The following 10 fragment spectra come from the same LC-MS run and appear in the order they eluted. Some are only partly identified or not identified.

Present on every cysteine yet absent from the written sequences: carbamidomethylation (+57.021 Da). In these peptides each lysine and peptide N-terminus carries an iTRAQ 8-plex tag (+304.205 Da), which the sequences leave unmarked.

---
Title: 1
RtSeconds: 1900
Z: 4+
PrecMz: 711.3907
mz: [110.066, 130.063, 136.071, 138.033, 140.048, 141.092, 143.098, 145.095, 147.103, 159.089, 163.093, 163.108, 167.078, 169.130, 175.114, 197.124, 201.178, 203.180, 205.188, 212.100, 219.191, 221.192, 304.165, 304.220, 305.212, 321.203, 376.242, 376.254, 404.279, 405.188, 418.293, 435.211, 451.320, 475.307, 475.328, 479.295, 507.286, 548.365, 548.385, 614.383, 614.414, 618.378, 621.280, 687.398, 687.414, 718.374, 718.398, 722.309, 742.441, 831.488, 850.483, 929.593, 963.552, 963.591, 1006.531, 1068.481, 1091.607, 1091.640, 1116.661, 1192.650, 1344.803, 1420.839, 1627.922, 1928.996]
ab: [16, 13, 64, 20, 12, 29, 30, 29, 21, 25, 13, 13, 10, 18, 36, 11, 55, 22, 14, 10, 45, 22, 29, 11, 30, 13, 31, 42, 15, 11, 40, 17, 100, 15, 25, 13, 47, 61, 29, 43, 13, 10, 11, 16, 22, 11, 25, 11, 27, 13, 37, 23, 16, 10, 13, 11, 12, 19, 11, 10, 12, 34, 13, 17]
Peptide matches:
- AMPNILMLRPADGN[Deamidated]ETAGAYK (confidence 75%)
- AMPNILMLRPADGNETAGAYK picked at isotope +1 (confidence 15%)
Ion assignments for the leading candidate: 305.21 [cleaved tag] | 376.25 [b_1+] | 451.32 [y_1+] | 479.30 [a_2+] | 507.29 [b_2+] | 614.38 [y_2+] | 718.40 [b_4+] | 742.44 [y_4+] | 831.49 [b_5+] | 1006.53 [y_16++] | 1344.80 [b_9+] | 1627.92 [b_12+] | 1929.00 [b_15+]

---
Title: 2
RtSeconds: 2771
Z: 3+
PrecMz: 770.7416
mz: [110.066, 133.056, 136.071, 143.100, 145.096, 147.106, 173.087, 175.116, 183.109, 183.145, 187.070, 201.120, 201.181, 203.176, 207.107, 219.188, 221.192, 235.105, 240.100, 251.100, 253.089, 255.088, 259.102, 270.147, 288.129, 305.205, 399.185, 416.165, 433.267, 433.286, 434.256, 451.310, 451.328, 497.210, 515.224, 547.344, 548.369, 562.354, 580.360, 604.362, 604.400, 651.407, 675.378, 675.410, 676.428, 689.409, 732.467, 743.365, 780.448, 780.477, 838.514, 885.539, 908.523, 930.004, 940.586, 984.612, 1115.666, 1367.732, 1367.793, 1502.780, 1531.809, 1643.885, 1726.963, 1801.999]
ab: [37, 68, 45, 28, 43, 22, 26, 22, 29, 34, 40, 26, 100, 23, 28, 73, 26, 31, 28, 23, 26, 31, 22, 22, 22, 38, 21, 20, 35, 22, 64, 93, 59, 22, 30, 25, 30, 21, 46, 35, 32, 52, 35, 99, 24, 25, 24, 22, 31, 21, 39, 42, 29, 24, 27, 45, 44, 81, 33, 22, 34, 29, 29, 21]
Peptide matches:
- ELGAPIVMHDYLTGGFTAN (confidence 99%)
Ion assignments: 187.07 [y_2-NH3+] | 434.26 [b_1+] | 547.34 [b_2+] | 604.36 [b_3+] | 675.38 [b_10-H2O++] | 675.41 [b_4+] | 885.54 [b_6+] | 930.00 [b_15++] | 984.61 [b_7+] | 1115.67 [b_8+] | 1367.73 [b_10+] | 1643.89 [b_12+]

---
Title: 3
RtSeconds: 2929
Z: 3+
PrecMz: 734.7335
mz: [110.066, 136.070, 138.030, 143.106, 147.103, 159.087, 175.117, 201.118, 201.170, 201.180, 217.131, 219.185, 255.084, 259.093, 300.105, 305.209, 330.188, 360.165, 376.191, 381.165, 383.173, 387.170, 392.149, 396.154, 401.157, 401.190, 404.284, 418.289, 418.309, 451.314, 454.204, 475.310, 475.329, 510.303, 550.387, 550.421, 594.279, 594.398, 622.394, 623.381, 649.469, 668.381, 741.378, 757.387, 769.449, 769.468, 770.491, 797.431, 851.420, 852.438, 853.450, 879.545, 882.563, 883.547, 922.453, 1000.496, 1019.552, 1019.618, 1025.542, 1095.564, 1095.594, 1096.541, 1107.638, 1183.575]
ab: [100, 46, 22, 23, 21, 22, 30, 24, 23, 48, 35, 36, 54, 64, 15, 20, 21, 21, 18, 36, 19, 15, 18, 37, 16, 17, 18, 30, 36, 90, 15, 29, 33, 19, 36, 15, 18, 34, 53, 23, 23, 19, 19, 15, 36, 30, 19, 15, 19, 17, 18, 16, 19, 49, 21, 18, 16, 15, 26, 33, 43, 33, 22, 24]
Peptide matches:
- LGFFLHSPFPSSEIYR picked at isotope +1 (confidence 95%)
Ion assignments: 175.12 [y_1+] | 305.21 [cleaved tag] | 418.29 [b_1+] | 475.31 [b_2+] | 510.30 [b_6++] | 594.40 [a_3+] | 622.39 [b_3+] | 769.45 [b_4+] | 851.42 [y_7+] | 1019.62 [b_6+] | 1095.56 [y_9+]

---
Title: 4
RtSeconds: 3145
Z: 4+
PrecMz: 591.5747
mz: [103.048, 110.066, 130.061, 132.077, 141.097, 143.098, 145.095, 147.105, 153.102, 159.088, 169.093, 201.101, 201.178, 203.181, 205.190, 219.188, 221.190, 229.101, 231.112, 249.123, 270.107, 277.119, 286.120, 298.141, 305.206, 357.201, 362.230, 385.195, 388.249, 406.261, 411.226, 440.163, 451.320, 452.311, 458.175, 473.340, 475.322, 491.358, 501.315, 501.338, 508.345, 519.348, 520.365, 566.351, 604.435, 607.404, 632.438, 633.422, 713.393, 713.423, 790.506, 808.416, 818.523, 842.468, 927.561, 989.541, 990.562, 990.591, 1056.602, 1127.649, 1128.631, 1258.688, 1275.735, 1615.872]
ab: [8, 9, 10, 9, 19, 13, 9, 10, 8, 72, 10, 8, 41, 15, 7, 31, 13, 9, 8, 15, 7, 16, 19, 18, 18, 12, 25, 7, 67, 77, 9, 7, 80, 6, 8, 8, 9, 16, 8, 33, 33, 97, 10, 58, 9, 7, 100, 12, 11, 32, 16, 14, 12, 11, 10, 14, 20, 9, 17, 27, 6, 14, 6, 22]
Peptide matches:
- TIIWN[Deamidated]GPMGVFEFDK (confidence 95%)
Ion assignments: 385.20 [internal PMGV] | 406.26 [b_1+] | 451.32 [y_1+] | 491.36 [a_2+] | 501.34 [b_2-H2O+] | 519.35 [b_2+] | 566.35 [y_2+] | 604.44 [a_3+] | 632.44 [b_3+] | 713.42 [y_3+] | 818.52 [b_4+] | 842.47 [y_4+] | 989.54 [y_5+] | 990.56 [b_6+]

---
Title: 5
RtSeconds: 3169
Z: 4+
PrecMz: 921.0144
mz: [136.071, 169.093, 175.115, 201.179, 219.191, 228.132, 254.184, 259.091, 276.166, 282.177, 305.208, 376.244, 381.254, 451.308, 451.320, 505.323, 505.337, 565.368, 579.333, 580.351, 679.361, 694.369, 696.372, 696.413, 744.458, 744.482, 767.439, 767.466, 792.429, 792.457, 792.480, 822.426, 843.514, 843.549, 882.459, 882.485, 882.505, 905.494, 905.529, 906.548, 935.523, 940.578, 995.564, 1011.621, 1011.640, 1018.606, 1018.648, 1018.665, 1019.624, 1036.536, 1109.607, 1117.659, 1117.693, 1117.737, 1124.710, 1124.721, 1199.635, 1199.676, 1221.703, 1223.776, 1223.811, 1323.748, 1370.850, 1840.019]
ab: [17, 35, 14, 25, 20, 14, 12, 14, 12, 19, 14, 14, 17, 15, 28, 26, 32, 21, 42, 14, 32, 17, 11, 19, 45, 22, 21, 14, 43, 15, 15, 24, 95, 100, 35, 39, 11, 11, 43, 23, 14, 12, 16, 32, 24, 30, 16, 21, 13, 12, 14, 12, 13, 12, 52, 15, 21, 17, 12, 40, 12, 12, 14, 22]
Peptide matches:
- TVPAAVPAIVFLSGGQSEEEATLNLN[Deamidated]AMNK (confidence 98%)
Ion assignments: 381.25 [internal VPAI] | 451.32 [y_1+] | 505.32 [b_2+] | 565.37 [y_2+] | 696.41 [y_3+] | 744.46 [b_5+] | 767.44 [y_4+] | 843.51 [b_6+] | 882.46 [y_5+] | 940.58 [b_7+] | 995.56 [y_6+] | 1011.62 [b_8+] | 1109.61 [y_7+] | 1124.71 [b_9+] | 1223.78 [b_10+] | 1323.75 [y_9+] | 1370.85 [b_11+]

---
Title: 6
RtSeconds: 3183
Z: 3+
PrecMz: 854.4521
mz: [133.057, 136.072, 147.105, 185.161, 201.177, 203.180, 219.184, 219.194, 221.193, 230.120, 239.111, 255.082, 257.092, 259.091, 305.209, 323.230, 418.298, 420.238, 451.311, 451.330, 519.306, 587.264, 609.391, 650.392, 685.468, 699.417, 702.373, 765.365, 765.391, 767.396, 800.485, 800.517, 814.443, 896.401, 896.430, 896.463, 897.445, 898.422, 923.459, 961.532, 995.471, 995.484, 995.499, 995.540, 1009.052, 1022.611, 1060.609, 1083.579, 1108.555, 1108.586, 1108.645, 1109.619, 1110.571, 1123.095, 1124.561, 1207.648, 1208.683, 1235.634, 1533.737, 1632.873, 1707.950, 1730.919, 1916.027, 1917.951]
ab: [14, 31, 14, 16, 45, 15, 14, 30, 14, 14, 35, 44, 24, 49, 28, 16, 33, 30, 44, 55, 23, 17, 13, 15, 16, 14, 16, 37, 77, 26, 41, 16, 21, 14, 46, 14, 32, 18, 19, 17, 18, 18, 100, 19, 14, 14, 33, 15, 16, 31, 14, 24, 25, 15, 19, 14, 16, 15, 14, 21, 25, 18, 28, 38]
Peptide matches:
- DVMDMVLVTQYFDTM[Oxidation]K picked at isotope +1 (confidence 95%)
Ion assignments: 420.24 [b_1+] | 451.31 [y_1+] | 519.31 [b_2+] | 765.37 [b_4+] | 814.44 [y_4+] | 896.43 [b_5+] | 995.48 [b_6+] | 1108.56 [b_7+] | 1124.56 [y_6+] | 1207.65 [b_8+]

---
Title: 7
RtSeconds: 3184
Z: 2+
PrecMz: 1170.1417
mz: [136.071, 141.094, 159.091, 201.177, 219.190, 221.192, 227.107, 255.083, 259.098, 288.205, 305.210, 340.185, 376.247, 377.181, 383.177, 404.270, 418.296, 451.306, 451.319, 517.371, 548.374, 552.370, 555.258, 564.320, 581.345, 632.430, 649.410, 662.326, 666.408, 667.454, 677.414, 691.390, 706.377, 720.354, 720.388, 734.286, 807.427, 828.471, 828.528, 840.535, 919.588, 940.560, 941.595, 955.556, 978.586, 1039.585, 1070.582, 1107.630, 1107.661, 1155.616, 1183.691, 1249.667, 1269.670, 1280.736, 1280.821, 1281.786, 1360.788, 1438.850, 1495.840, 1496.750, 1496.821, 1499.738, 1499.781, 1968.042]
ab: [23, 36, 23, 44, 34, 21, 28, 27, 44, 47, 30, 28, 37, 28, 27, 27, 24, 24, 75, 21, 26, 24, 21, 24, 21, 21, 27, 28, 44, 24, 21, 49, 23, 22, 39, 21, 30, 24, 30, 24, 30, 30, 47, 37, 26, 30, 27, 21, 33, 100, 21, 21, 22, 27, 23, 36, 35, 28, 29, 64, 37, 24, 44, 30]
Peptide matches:
- AMGIMNSFIN[Deamidated]DIFEK (confidence 60%)
Ion assignments: 376.25 [b_1+] | 451.32 [y_1+] | 564.32 [b_3+] | 649.41 [a_4+] | 677.41 [b_4+] | 840.54 [y_4+] | 955.56 [y_5+] | 1070.58 [y_6+] | 1183.69 [y_7+] | 1269.67 [b_9+] | 1499.74 [b_11+]

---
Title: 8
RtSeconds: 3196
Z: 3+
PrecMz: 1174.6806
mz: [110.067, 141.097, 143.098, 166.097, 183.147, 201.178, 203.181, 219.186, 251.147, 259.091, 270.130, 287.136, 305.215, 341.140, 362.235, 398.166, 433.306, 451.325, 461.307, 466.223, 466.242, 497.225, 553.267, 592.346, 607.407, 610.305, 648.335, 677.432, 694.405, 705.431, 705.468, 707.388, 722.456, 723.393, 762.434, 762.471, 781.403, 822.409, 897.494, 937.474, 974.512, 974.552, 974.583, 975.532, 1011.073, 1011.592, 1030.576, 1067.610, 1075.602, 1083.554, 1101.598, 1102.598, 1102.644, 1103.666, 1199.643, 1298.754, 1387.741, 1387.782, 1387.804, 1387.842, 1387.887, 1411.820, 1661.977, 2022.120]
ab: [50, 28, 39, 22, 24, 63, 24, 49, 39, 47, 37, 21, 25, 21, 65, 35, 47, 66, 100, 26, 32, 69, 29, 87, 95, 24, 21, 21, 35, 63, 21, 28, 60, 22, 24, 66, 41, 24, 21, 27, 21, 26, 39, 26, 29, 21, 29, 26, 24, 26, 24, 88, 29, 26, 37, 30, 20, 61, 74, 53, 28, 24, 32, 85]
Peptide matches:
- GVMLGPDQPVILHMLDIPPAAESLN[Deamidated]GVK picked at isotope +1 (confidence 90%)
Ion assignments: 305.22 [cleaved tag] | 362.24 [b_1+] | 398.17 [internal GPDQ] | 433.31 [a_2+] | 451.33 [y_1+] | 461.31 [b_2+] | 553.27 [internal PPAAES] | 592.35 [b_3+] | 607.41 [y_3+] | 677.43 [a_4+] | 694.41 [y_11++] | 705.43 [b_4+] | 762.43 [b_5+] | 974.51 [b_7+] | 1067.61 [b_17++] | 1102.60 [b_8+] | 1199.64 [b_9+] | 1387.78 [y_11+] | 1411.82 [b_11+] | 1661.98 [b_13+]

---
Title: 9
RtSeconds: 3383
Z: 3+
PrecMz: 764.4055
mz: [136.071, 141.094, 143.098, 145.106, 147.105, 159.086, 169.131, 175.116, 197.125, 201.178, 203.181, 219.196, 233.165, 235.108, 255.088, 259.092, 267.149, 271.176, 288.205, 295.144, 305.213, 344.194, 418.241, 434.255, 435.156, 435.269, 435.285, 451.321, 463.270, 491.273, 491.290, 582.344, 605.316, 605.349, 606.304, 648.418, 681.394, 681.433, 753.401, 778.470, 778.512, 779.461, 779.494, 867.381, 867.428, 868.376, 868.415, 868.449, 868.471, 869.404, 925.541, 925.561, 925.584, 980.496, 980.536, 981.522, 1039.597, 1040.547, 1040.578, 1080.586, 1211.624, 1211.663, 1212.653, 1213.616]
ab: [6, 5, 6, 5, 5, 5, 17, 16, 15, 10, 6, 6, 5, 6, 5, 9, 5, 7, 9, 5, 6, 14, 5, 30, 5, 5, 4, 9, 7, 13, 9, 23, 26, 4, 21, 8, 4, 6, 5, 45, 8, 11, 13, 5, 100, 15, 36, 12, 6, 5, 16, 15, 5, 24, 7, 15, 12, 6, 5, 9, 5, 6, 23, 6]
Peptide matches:
- EGNFDLVGNNFP[Oxidation]VFFVR (confidence 35%)
- GENESDEQGAIVTVRGGLR (confidence 5%)
Ion assignments for the leading candidate: 175.12 [y_1+] | 305.21 [cleaved tag] | 434.26 [b_1+] | 491.27 [b_2+] | 605.32 [b_3+] | 980.50 [b_6+]

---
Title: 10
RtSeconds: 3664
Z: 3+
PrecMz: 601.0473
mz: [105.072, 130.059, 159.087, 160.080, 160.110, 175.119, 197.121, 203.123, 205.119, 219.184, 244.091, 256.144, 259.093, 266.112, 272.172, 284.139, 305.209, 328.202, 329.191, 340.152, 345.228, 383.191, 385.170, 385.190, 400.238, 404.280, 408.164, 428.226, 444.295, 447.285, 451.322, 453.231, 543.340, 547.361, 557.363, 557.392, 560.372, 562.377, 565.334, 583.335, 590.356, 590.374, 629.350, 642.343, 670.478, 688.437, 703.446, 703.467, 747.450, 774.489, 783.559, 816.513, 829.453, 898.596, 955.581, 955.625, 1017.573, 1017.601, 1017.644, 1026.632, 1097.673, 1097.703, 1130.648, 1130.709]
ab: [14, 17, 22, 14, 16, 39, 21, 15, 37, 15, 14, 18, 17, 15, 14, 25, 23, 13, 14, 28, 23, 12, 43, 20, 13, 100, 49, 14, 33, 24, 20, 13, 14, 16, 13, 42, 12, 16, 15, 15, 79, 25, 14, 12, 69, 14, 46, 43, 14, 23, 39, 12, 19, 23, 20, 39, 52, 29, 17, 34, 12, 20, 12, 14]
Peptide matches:
- VWIAAGDIILVGLR picked at isotope +1 (confidence 99%)
Ion assignments: 175.12 [y_1+] | 244.09 [internal AGD] | 328.20 [y_3-NH3+] | 345.23 [y_3+] | 404.28 [b_1+] | 444.30 [y_4+] | 590.36 [b_2+] | 703.45 [b_3+] | 774.49 [b_4+] | 783.56 [y_7+] | 955.58 [y_9+] | 1017.57 [b_7+] | 1026.63 [y_10+] | 1097.67 [y_11+] | 1130.65 [b_8+]

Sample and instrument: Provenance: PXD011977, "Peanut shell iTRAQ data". The analysed material came from Arachis hypogaea. The sample: run type: fraction series; material: shell; extract: high-pH reversed-phase peptide fraction; itraq channels: mixed treatment conditions. The sample was digested using trypsin. Acquisition was done on TripleTOF 5600.